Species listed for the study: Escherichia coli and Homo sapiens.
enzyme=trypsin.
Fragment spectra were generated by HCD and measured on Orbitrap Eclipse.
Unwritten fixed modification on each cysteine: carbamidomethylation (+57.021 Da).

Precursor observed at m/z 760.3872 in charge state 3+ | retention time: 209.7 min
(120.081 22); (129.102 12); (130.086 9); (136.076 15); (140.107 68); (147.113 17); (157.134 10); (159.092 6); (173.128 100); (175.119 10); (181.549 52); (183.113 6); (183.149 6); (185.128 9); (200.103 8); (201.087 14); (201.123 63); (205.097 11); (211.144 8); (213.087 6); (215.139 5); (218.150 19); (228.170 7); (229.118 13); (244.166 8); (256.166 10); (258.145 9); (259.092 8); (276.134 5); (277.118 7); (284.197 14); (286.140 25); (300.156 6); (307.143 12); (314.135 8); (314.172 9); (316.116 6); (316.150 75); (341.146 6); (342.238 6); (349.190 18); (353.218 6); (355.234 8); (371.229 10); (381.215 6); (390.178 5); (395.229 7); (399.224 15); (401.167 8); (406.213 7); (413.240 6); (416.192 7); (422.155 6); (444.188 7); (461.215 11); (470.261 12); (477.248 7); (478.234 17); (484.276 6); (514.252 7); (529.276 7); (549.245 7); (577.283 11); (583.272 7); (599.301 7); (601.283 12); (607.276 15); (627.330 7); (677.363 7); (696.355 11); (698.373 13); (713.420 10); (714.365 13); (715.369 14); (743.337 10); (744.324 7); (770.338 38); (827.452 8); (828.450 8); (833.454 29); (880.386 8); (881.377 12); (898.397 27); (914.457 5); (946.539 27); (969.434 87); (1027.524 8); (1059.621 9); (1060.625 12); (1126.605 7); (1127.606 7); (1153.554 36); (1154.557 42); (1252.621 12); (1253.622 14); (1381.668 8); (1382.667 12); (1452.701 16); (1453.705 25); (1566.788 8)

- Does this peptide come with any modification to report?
  Yes, this peptide carries propionylation on K12.

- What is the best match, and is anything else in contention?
  SLDLDGIIAEVK[Propionyl]AQYEEMAK
How sure: 90%

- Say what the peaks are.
  173.128 = a(2), 969.434 = y(8), 316.150 = b(3), 201.123 = b(2), 1154.557 = y(9) isotope, 770.338 = y(6), 1153.554 = y(9), 898.397 = y(7), 1453.705 = y(12) isotope, 286.140 = internal LDG, 218.150 = y(2), 349.190 = y(3), 478.234 = y(4), 147.113 = y(1), 1452.701 = y(12), 607.276 = y(5), 136.076 = imm Y, 399.224 = internal LDGI, 284.197 = internal VK[Propionyl], 1253.622 = y(10) isotope, 201.087 = internal AE, 229.118 = internal LD, 714.365 = b(7), 1382.667 = y(11) isotope, 881.377 = y(7)-NH3, 1252.621 = y(10), 601.283 = b(6), 129.102 = y(1)-H2O, 696.355 = b(7)-H2O, 577.283 = y(9)++, 256.166 = internal K[Propionyl]A, 157.134 = internal IA-CO, 185.128 = internal IA, 130.086 = y(1)-NH3, 314.172 = internal IAE, 401.167 = internal DLDG, 1381.668 = y(11), 880.386 = y(7)-H2O, 200.103 = internal AQ, 828.450 = b(8) isotope, 827.452 = b(8), 259.092 = internal EE, 355.234 = internal VK[Propionyl]A, 1027.524 = b(10), 228.170 = internal K[Propionyl]A-CO, 1127.606 = b(11) isotope, 583.272 = b(6)-H2O, 1126.605 = b(11), 395.229 = internal EVK[Propionyl]-H2O, 183.113 = b(2)-H2O, 300.156 = internal AEV, 413.240 = internal EVK[Propionyl], 422.155 = internal YEE, 484.276 = internal AEVK[Propionyl]

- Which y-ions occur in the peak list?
  y1, y2, y3, y4, y5, y6, y7, y8, y9, y10, y11 and y12.

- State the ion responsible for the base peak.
  The ion at m/z 173.128 is a(2), corresponding to the first 2 residues (SL), charge 1+, minus CO.